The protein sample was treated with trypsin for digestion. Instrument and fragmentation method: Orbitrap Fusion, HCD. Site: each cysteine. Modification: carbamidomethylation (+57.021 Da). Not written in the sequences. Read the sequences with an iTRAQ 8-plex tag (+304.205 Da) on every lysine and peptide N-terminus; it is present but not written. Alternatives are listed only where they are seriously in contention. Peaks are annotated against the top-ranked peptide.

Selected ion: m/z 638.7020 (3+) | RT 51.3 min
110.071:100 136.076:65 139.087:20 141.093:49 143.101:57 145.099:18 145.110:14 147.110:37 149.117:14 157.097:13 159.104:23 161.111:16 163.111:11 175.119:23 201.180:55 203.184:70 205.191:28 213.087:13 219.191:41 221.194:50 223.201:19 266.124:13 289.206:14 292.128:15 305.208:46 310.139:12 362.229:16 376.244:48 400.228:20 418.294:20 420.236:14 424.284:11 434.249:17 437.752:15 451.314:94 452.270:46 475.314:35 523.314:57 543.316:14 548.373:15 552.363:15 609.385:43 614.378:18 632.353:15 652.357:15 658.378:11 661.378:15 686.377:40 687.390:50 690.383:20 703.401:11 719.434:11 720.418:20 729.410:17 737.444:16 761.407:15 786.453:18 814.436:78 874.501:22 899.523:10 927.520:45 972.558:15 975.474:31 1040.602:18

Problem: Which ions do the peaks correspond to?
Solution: imm H at 110.071 | imm Y at 136.076 | int. HQ at 266.124 | int. YQ at 292.128 | b1 at 376.244 | y5++ at 437.752 | y1 at 451.314 | b2 at 523.314 | y2 at 552.363 | y3 at 609.385 | a3 at 658.378 | b3 at 686.377 | y9-H2O++ at 687.390 | y4-H2O at 719.434 | y4-NH3 at 720.418 | y4 at 737.444 | b4 at 814.436 | y5 at 874.501 | a5 at 899.523 | b5 at 927.520 | b6 at 1040.602

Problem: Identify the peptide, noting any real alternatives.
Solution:
1. AFYQLIHQGTK (99%)

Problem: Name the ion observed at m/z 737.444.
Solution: m/z 737.444 corresponds to y4, i.e. the last 4 residues (QGTK), charge 1+.

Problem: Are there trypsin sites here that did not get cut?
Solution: No missed cleavages.

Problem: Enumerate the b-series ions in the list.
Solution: b1, b2, b3, b4, b5 and b6.